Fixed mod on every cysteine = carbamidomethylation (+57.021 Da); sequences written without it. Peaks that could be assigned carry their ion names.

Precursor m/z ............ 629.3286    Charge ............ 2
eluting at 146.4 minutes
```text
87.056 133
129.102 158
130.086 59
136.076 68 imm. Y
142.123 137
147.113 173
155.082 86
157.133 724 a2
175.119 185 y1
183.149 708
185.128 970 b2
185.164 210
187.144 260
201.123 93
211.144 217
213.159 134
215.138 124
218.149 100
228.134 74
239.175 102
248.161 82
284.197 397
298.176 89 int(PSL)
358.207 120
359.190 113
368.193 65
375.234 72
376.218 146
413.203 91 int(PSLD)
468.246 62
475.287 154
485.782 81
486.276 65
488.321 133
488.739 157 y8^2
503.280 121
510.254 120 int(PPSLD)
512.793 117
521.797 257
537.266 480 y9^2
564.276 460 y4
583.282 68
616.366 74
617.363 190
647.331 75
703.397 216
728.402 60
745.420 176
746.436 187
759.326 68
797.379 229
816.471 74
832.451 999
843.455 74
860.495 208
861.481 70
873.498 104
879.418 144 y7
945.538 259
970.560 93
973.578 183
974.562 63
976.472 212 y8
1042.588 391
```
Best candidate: LAPPSLDPYER, probability 0.99
Modifications: none
Intensity explained: 30%
Protein match: RNA binding motif protein 4.2 (rbm4.2, Q803F7)
Protein positions: 308-318
Precursor neutral mass: 1256.643 Da
Residues the ladder does not order: L1-A2, S5-D7, P8-E10
Apparently also in the isolation window: GDNPGISIGDIAK, 2+, precursor 628.83. Ions: 147.113 [y1]; 218.149 [y2]; 503.280 [y5]; 616.366 [y6]; 703.397 [y7]; 873.498 [y9]; 970.560 [y10]

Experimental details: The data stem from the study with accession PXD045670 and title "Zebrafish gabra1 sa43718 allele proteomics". Derived from Danio rerio. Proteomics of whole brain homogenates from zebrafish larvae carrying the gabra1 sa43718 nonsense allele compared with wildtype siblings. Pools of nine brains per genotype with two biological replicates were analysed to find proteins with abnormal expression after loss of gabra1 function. Sample details: material: whole brain homogenate. Proteins were digested with trypsin. Instrument | Q Exactive.